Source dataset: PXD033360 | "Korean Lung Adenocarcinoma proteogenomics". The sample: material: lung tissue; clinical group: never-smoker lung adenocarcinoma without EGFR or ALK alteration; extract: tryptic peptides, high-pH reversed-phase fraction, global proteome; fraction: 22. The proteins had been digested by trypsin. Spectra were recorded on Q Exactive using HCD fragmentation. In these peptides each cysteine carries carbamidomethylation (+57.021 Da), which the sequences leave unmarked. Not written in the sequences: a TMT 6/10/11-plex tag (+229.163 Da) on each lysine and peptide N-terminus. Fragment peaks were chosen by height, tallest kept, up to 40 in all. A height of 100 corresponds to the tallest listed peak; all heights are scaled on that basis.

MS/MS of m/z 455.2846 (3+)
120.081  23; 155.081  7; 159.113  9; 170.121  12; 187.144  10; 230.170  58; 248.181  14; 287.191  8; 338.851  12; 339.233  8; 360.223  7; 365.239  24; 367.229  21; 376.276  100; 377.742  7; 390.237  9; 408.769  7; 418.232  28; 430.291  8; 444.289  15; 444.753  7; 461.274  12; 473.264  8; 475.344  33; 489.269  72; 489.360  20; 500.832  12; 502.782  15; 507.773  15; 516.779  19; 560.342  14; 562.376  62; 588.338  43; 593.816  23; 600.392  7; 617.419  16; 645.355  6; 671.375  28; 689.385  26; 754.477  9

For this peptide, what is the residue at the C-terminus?
That is lysine (K).

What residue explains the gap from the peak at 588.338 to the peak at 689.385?
It works out to 101.047, which fits threonine (T) (residue mass 101.048).

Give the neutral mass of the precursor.
The expression (m/z − 1.00728) × 3 evaluates to 1362.832 Da.

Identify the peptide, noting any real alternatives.
GMAVTISVK, confident

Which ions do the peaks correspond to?
ion	m/z
y1	376.276
b3	489.269
y3	562.376
tag ion	230.170
b4	588.338
y2	475.344
b5-18	671.375
b2	418.232
b5	689.385
a4	560.342
a3	461.274
a2	390.237
b1	287.191

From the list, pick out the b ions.
b1, b2, b3, b4 and b5.